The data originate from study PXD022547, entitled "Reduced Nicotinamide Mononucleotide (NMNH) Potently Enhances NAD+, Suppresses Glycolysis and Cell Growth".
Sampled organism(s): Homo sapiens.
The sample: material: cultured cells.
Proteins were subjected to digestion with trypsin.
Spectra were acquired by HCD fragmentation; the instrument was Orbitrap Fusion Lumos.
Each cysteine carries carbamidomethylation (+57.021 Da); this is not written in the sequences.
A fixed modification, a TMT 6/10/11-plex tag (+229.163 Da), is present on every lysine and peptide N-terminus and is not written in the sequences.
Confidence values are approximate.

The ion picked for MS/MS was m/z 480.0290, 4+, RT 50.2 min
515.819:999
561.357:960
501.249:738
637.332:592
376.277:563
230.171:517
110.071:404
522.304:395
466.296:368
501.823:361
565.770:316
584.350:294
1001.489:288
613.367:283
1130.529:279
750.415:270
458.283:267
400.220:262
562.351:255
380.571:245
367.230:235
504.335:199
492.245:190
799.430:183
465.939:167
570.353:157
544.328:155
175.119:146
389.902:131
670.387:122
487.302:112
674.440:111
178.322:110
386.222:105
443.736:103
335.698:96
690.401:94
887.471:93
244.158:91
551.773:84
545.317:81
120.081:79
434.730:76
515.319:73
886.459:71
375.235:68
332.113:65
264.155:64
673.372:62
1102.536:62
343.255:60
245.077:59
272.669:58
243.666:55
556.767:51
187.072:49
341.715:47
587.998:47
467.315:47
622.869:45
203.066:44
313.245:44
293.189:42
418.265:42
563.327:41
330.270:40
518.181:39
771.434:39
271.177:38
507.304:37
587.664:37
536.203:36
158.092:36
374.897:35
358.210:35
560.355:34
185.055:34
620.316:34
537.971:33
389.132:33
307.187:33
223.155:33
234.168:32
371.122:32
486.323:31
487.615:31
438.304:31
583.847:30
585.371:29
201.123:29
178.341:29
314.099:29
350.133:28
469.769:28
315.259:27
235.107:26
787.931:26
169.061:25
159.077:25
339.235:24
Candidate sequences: {"LDSQKHIDFSLR": "99%"}
Modifications: only the fixed ones; Monoisotopic mass: 1916.0885 Da; Matched intensity: 35%; Backbone bonds with an ion: 10 of 11; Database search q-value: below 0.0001; Protein match: Small ribosomal subunit protein uS4 (RPS9, P46781); Species: Homo sapiens; Measured neutral mass: 1916.087 Da
Matched peaks:
515.819,b5^2+
637.332,y5
230.171,cleaved tag
110.071,immonium H
522.304,y4
584.350,b6^2+
750.415,y6
458.283,b2
465.939,b8^3+
175.119,y1
389.902,b6^3+
887.471,y7
545.317,b3
120.081,immonium F
375.235,y3
673.372,b4
343.255,b1
622.869,y8^2+
271.177,y2-17
507.304,b5-17^2+
158.092,y1-17
358.210,y3-17
350.133,internal-DFS
315.259,a1
787.931,y11^2+